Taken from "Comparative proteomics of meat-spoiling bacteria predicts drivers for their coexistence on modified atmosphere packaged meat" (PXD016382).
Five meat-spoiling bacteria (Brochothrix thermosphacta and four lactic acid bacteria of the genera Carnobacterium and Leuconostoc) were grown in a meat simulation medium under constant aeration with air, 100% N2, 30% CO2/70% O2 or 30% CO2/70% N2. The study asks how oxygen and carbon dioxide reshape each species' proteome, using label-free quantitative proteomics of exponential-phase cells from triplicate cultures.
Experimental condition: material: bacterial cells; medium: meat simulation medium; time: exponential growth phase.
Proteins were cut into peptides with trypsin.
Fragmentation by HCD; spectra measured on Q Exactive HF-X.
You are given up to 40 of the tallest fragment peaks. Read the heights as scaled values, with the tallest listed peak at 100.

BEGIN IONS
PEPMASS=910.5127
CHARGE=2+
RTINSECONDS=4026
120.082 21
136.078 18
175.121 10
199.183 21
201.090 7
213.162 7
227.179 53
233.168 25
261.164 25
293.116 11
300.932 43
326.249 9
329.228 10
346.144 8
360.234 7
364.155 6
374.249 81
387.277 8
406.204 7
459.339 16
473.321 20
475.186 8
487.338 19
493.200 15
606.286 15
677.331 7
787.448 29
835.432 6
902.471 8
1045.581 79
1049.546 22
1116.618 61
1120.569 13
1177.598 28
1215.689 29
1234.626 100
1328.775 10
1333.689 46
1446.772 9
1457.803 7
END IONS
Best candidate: ILFIVGGAFDGVEDIVR
Match confidence: 99%
Chemical formula: C85H134N20O24
Precursor error: +12.6 ppm
Backbone bonds with an ion: 11 of 16
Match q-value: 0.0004
Protein: ATP-dependent Clp protease ATP-binding subunit ClpX (clpX, A0A1D2K6L5)
Protein positions: 242-258
Taxon: Brochothrix thermosphacta
Neutral mass: 1819.011 Da
Marked peaks: 175.121 = y1, 387.277 = y3, 787.448 = y7, 902.471 = y8, 1049.546 = y9, 1120.569 = y10, 1177.598 = y11, 1234.626 = y12, 1333.689 = y13, 1446.772 = y14, 227.179 = b2, 374.249 = b3, 487.338 = b4, 199.183 = a2, 459.339 = a4, 213.162 = int(IV), 233.168 = int(LF-CO), 261.164 = int(LF), 360.234 = int(FIV), 473.321 = int(LFIV), 120.082 = F immonium
Likely also present: EAYELVAPIFEEIAAR, 2+, precursor 910.99. Ions: 201.090 = b2, 364.155 = b3, 493.200 = b4, 606.286 = b5, 1045.581 = y9, 1116.618 = y10, 1215.689 = y11, 1328.775 = y12